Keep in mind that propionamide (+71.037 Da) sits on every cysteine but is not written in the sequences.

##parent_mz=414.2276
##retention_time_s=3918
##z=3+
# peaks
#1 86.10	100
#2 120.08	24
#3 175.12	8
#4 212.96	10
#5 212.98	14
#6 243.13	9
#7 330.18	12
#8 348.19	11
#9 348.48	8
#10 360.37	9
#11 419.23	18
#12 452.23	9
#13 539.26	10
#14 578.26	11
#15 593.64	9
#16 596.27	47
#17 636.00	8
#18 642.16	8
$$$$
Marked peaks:
175.12	y1
452.23	y3
539.26	y4
596.27	y5
348.19	b3
419.23	b4
578.26	y5-H2O
330.18	b3-H2O
86.10	immonium L/I
120.08	immonium F
Proposed sequence: FSIAILGSYNR
Chance of being right: 0.99
Modifications: none
Chemical formula: C57H89N15O16
Mass error: -0.2 ppm
Share of listed intensity explained: 77%
Bonds covered: 6 of 10
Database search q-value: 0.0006
Protein match: Integrin alpha-1 (ITGA1, F1MMN6)
Location: 305-315
Species: Bos taurus

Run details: Material from Bos taurus was analysed. Conditions of this sample: strain: German Holstein; material: kidney cortex and medulla; medium: total mixed ration, 15% crude protein. The peptides result from digestion with trypsin. Measurements were performed with Q Exactive HF as the instrument.